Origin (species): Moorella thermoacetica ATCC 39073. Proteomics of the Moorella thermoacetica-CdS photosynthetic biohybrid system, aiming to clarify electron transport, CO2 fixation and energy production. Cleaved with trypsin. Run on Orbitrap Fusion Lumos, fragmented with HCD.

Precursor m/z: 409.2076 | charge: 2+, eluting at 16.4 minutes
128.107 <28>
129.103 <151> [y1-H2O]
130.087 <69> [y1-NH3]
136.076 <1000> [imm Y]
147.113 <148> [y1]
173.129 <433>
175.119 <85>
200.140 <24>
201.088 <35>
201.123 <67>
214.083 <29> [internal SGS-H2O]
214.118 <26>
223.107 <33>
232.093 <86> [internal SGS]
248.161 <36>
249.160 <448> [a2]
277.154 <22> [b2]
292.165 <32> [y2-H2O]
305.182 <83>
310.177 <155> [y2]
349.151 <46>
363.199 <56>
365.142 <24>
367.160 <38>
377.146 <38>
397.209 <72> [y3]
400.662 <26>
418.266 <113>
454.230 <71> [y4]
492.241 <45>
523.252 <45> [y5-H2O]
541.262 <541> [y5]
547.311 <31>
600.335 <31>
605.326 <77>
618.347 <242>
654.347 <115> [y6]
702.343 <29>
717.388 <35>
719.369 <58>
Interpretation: YISGSYK
Estimated confidence: confident, 99%
Modified residues: none; Chemical formula: C38H56N8O12; Order taken from the database: none
Apparently also in the isolation window: TVAELGTK, 2+, precursor 409.73. Ions: b2 = 201.12; y2 = 248.16; y3 = 305.18; y4 = 418.27; y5 = 547.31; y6 = 618.35